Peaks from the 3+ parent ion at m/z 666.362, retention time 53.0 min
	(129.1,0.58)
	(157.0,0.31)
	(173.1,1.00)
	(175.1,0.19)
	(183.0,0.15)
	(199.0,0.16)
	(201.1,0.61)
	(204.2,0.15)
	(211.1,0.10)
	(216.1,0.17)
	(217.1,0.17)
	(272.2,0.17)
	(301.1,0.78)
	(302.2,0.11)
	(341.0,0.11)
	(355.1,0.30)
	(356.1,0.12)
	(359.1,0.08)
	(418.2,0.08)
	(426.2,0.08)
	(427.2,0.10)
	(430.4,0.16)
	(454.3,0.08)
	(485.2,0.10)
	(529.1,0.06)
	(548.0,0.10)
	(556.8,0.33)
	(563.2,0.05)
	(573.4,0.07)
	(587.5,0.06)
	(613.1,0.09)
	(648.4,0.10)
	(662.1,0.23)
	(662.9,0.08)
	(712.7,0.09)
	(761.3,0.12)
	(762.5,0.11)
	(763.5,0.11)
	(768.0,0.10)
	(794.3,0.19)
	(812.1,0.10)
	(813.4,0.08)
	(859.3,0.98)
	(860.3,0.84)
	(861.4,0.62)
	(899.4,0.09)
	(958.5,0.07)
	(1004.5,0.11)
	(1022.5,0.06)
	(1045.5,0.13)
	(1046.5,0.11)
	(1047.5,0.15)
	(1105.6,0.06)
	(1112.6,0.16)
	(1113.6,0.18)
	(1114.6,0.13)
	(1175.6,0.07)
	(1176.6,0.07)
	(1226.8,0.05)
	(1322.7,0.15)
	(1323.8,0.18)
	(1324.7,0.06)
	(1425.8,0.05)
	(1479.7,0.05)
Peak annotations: 204.2 -> y2, 301.1 -> y3, 427.2 -> y8++, 1112.6 -> y10, 556.8 -> y10++, 613.1 -> y11++, 1322.7 -> y12, 662.1 -> y12++, 712.7 -> y13++, 899.4 -> y17++, 201.1 -> b2, 272.2 -> b3, 359.1 -> b4, 573.4 -> b11++, 129.1 -> y1-H2O, 548.0 -> y10-H2O++, 183.0 -> b2-H2O, 1479.7 -> b14-NH3, 173.1 -> a2, 418.2 -> a5
Best match: SLASSQTPIPYHTISIPGK (almost certain, 99%)
Intensity explained: 41% | Bond coverage: 10 of 18 | Measured neutral mass: 1996.064 Da | Order not shown by the fragments: S1-L2, S5-Q6, P10-Y11, H12-I16, G18-K19

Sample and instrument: Species: Xenopus laevis. Streptavidin beads carrying biotinylated H3.3 tail peptides incubated with interphase or mitotic egg extracts, washed, on-bead trypsin/LysC digestion, C18 StageTip desalting; RSLCnano nanoLC coupled to an Orbitrap Fusion Tribrid; Sequest HF search (Proteome Discoverer). Sample details: material: egg extract; extract: biotinylated H3.3 N-terminal tail peptide pull-down, streptavidin beads. enzyme=trypsin. Fragmentation was done with HCD. Low-resolution MS/MS; allow 0.5 m/z on fragment masses.